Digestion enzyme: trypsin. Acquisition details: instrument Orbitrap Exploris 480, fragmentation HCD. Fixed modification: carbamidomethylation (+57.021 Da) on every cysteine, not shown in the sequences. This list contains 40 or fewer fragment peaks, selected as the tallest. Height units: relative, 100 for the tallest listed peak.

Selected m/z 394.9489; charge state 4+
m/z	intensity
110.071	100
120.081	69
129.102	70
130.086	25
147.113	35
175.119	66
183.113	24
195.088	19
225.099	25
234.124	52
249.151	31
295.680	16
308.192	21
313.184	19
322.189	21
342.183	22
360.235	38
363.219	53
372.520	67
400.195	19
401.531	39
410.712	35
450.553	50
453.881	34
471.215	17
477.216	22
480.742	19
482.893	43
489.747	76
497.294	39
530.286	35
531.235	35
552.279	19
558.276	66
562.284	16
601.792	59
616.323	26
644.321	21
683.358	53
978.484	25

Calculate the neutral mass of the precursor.
Result 1575.766 Da; calc: (m/z − 1.00728) × 4.

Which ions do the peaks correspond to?
175.12  y1
360.24  y3
497.29  y4
249.15  y4²⁺
683.36  y6
342.18  y6²⁺
410.71  y7²⁺
978.48  y9
489.75  y9²⁺
558.28  y10²⁺
372.52  y10³⁺
601.79  y11²⁺
401.53  y11³⁺
450.55  y12³⁺
480.74  y9-H2O²⁺
195.09  int. HG
225.10  int. SH
110.07  H immonium
120.08  F immonium

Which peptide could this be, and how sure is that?
LNFSHGTHGEHGKR
Chance of being right: 0.99

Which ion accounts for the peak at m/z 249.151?
The peak at m/z 249.151 comes from y4²⁺, that is, the last 4 residues (HGKR), charge 2+.

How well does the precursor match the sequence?
Since the calculated m/z is 394.9486, the error works out to +0.6 ppm.

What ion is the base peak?
The ion H immonium gives the peak at m/z 110.071; it corresponds to the immonium ion of histidine.

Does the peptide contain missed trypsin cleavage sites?
It contains 1, located after K13.